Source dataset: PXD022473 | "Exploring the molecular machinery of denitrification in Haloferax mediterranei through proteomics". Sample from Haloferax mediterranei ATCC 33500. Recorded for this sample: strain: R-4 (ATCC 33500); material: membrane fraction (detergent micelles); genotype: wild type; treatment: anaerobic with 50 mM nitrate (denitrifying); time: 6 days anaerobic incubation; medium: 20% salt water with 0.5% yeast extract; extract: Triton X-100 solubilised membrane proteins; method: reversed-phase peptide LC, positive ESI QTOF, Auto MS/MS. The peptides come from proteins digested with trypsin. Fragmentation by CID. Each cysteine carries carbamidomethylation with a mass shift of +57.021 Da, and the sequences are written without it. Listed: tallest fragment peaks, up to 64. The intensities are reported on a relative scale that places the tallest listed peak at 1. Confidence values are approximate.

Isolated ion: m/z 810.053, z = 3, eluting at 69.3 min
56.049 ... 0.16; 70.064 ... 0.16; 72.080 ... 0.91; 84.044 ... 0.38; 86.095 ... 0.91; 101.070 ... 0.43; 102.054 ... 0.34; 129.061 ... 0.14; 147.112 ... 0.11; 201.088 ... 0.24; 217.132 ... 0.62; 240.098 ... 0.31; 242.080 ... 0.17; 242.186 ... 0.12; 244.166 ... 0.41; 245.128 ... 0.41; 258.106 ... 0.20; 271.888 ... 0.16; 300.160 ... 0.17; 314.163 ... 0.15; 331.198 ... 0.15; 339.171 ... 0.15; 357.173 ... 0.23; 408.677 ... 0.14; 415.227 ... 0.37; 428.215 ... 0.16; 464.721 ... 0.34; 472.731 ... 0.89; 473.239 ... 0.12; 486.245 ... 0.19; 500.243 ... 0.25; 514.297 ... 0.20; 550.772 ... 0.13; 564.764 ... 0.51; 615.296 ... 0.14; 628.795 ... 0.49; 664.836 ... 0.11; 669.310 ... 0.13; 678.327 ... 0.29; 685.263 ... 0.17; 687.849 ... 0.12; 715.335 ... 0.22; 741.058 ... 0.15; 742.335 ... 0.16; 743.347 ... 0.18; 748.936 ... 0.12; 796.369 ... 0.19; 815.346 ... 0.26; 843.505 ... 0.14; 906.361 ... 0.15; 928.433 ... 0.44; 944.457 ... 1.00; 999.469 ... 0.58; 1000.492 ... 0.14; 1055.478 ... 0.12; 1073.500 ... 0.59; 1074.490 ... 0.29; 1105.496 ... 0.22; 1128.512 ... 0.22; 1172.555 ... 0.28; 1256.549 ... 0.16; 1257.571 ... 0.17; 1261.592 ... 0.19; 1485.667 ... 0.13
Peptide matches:
1. AREEVDDIAEQVEPDDEDLLK (90%)
Formula: C101H162N26O43; Theoretical neutral mass: 2427.1289 Da; Intensity explained: 64%; Bond coverage: 8 of 20; Precursor neutral mass: 2427.137 Da
Fragment assignments:
  70.064 imm P
  72.080 imm V
  84.044 imm E-H2O
  86.095 imm L/I
  101.070 imm Q
  102.054 imm E
  147.112 y1
  201.088 AE internal
  240.098 EQ-H2O internal
  242.186 y2-H2O
  258.106 EQ internal
  357.173 EQV internal
  428.215 AEQV internal
  464.721 b8²⁺
  472.731 y8²⁺
  500.243 b9²⁺
  564.764 b10²⁺
  628.795 b11²⁺
  669.310 b12-H2O²⁺
  678.327 b12²⁺
  685.263 PDDEDL internal
  715.335 y12²⁺
  742.335 y13-NH3²⁺
  815.346 b7
  928.433 b8
  944.457 y8
  999.469 b9
  1055.478 y9-H2O
  1073.500 y9
  1128.512 b10
  1172.555 y10